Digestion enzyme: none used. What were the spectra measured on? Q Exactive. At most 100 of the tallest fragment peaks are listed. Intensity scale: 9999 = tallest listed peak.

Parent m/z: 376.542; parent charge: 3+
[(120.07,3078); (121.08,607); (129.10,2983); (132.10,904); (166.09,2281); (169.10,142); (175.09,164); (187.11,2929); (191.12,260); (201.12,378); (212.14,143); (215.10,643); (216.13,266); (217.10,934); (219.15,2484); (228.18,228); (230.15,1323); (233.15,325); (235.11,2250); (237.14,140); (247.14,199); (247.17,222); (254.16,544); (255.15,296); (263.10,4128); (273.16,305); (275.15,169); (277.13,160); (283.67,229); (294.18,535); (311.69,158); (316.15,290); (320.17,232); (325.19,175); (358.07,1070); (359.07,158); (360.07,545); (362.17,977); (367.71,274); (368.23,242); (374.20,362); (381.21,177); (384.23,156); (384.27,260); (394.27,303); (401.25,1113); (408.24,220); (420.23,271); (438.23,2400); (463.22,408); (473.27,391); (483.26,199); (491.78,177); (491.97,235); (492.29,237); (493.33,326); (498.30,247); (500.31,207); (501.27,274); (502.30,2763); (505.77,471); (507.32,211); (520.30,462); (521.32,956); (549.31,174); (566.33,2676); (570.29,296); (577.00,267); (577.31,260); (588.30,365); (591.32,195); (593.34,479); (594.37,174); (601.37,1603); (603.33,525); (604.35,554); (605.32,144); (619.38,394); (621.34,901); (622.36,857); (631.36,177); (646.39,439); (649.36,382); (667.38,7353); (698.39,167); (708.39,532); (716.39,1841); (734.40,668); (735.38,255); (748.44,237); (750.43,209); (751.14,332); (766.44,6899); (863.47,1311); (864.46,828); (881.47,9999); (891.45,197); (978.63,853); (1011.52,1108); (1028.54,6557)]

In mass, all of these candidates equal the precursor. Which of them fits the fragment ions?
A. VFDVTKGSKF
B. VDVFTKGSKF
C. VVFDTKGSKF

A fits best.

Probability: 99%
Explained peaks: 166.09 -> y1 | 294.18 -> y2 | 381.21 -> y3 | 438.23 -> y4 | 566.33 -> y5 | 283.67 -> y5++ | 667.38 -> y6 | 766.44 -> y7 | 881.47 -> y8 | 1028.54 -> y9 | 247.14 -> b2 | 362.17 -> b3 | 374.20 -> b7++ | 420.23 -> y4-H2O | 275.15 -> y5-NH3++ | 748.44 -> y7-H2O | 863.47 -> y8-H2O | 1011.52 -> y9-NH3 | 505.77 -> y9-H2O++ | 219.15 -> a2 | 187.11 -> internal DV-CO | 201.12 -> internal VT | 212.14 -> internal TK-H2O | 215.10 -> internal DV | 216.13 -> internal SK | 230.15 -> internal TK | 235.11 -> internal FD-CO | 255.15 -> internal KGS-H2O | 263.10 -> internal FD | 273.16 -> internal KGS | 316.15 -> internal DVT | 401.25 -> internal KGSK | 463.22 -> internal FDVT